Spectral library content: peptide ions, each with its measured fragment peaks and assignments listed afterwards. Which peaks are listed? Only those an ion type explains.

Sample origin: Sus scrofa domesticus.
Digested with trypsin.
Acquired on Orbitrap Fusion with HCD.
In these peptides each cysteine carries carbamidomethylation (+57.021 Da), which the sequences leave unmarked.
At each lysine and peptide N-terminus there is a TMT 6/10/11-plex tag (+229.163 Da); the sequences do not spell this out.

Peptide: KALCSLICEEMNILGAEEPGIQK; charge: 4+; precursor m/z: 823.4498
(102.055; 102) immonium E,
(155.081; 123) internal PG,
(230.170; 667) intact tag,
(241.082; 81) internal EE-H2O,
(258.109; 87) internal GAE,
(259.092; 123) internal EE,
(290.080; 94) internal CE,
(376.275; 756) y1,
(386.249; 365) y5++,
(419.123; 109) internal CEE,
(504.334; 454) y2,
(509.809; 168) b5++,
(566.351; 438) b6++,
(617.417; 96) y3,
(622.893; 584) b7++,
(674.439; 211) y4,
(702.909; 263) b8++,
(767.430; 582) b9++,
(771.491; 1000) y5,
(831.950; 992) b10++,
(897.471; 273) b11++,
(900.532; 122) y6,
(954.492; 525) b12++,
(1029.570; 88) y7,
(1157.628; 168) y9,
(1244.776; 97) b7
Certainty: 99%

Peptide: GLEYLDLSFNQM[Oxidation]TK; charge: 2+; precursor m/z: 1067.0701
(120.081; 66) immonium F,
(136.076; 47) immonium Y,
(230.170; 1000) intact tag,
(287.191; 160) b1,
(372.280; 142) a2,
(376.275; 469) y1,
(400.275; 223) b2,
(460.296; 39) y2-NH3,
(477.323; 140) y2,
(501.324; 119) a3,
(529.318; 390) b3,
(560.360; 132) y3-CH4SO,
(664.389; 86) a4,
(688.417; 71) y4-CH4SO,
(692.380; 327) b4,
(777.471; 43) a5,
(802.460; 61) y5-CH4SO,
(805.464; 166) b5,
(920.491; 587) b6,
(949.527; 96) y6-CH4SO,
(1033.574; 159) b7,
(1035.067; 839) precursor-CH4SO++,
(1120.612; 61) b8,
(1149.645; 90) y8-CH4SO
Certainty: 99%

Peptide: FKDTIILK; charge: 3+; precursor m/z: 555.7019
(120.081; 112) immonium F,
(230.170; 1000) intact tag,
(367.751; 60) b2++,
(376.275; 704) y1,
(377.237; 74) b1,
(425.265; 821) b3++,
(475.788; 371) b4++,
(489.359; 362) y2,
(532.331; 286) b5++,
(588.872; 174) b6++,
(602.442; 251) y3,
(644.930; 94) y7++,
(715.526; 92) y4,
(816.573; 174) y5,
(849.524; 55) b3,
(931.596; 75) y6,
(1063.649; 66) b5,
(1176.742; 55) b6
Certainty: 99%

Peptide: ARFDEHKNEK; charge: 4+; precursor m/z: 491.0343
(102.055; 90) immonium E,
(110.071; 589) immonium H,
(229.158; 133) b2++,
(230.170; 1000) intact tag,
(360.205; 326) b4++,
(376.275; 358) y1,
(424.724; 62) b5++,
(488.814; 136) y4++,
(505.317; 107) y2,
(557.343; 101) y5++,
(602.336; 240) y3-NH3,
(619.361; 172) y3,
(621.864; 101) y6++,
(702.375; 118) b4-NH3,
(719.405; 68) b4,
(831.419; 85) b5-NH3
Certainty: 99%

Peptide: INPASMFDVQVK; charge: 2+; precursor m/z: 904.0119
(120.081; 70) immonium F,
(230.170; 1000) intact tag,
(315.259; 241) a1,
(343.254; 346) b1,
(376.275; 349) y1,
(429.302; 58) a2,
(457.297; 290) b2,
(475.343; 123) y2,
(586.373; 26) y3-NH3,
(597.391; 35) a4,
(603.402; 91) y3,
(625.386; 46) b4,
(649.265; 31) internal PASMFD,
(702.471; 130) y4,
(712.419; 67) b5,
(817.497; 44) y5,
(843.456; 43) b6,
(895.499; 41) precursor-NH3++,
(964.563; 56) y6,
(1095.603; 31) y7,
(1105.552; 117) b8,
(1182.636; 54) y8,
(1332.679; 33) b10,
(1350.722; 41) y10
Certainty: 99%

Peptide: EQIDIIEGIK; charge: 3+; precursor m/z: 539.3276
(102.055; 18) immonium E,
(201.123; 23) internal ID-CO,
(215.139; 22) internal IE-CO,
(229.118; 24) internal ID,
(230.170; 168) intact tag,
(243.134; 22) internal IE,
(331.218; 15) a1,
(359.213; 67) b1,
(376.276; 474) y1,
(459.277; 22) a2,
(487.271; 186) b2,
(489.360; 95) y2,
(546.381; 330) y3,
(572.361; 28) a3,
(583.329; 13) b3-NH3,
(600.355; 60) b3,
(657.413; 66) y4-H2O,
(675.423; 220) y4,
(715.382; 1000) b4,
(788.506; 37) y5,
(800.471; 44) a5,
(828.466; 304) b5,
(941.549; 36) b6,
(1127.613; 13) b8
Certainty: 99%